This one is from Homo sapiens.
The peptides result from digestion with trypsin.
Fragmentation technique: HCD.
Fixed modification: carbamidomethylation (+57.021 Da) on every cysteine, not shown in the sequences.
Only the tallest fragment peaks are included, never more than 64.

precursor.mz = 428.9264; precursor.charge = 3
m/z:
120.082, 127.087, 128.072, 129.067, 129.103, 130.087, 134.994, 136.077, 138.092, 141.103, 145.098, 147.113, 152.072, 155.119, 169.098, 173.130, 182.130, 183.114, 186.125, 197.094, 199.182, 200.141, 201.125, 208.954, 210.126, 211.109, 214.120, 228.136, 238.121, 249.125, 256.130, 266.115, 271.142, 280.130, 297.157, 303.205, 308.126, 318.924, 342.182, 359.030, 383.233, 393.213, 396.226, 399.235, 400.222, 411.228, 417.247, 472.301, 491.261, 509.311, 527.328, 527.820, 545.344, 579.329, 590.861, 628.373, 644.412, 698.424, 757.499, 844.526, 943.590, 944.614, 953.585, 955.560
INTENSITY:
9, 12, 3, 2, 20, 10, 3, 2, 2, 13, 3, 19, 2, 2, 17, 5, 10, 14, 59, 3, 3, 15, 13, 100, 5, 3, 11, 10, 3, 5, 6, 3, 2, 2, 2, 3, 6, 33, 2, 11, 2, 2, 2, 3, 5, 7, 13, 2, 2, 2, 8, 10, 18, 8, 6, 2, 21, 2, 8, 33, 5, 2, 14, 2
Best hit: NVQVSLVKNGVK, high, 99%
PTMs: none
Chemical formula: C56H101N17O17
Error: +1.0 ppm
Peaks accounted for: [(186.125, "a2"), (844.526, "y8"), (644.412, "y6"), (129.103, "y1-H2O"), (147.113, "y1"), (545.344, "y5"), (417.247, "y4"), (214.120, "b2"), (527.820, "y10-NH3++"), (130.087, "y1-NH3"), (527.328, "y10-H2O++"), (757.499, "y7"), (400.222, "y4-NH3"), (943.590, "y9"), (399.235, "y4-H2O"), (303.205, "y3"), (197.094, "b2-NH3"), (472.301, "y9++"), (342.182, "b3"), (271.142, "int. NGV")]